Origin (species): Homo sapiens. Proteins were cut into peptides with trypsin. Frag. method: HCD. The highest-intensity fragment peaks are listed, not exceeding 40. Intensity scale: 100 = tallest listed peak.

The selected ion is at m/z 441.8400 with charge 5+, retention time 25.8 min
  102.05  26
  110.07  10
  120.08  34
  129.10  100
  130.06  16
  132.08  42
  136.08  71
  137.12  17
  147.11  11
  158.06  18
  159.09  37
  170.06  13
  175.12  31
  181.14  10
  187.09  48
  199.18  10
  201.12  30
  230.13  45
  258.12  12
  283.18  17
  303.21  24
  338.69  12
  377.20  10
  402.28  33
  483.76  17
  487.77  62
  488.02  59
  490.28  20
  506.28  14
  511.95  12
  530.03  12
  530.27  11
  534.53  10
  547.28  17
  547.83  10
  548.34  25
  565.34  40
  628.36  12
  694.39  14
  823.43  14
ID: AWGGKKENLKAAQEEYVKR - near certain, 99%
Modifications: none | Molecular formula: C98H157N29O29 | Mass error: -3.0 ppm | Matched intensity: 40% | Bonds covered: 8 of 18 | Protein: Fructose-bisphosphate aldolase A (ALDOA, P04075) | Organism: Homo sapiens | Residues the ladder does not order: A1-W2, G3-K6, E7-K10, A11-Q13
Assigned peaks: y1+ (175.12), y2+ (303.21), y3+ (402.28), y4+ (565.34), y4++ (283.18), y6+ (823.43), y9++ (547.28), b2+ (258.12), b6+ (628.36), y5-H2O++ (338.69), b9-H2O++ (483.76), a2+ (230.13), imm. E (102.05), imm. Y (136.08), imm. W (159.09)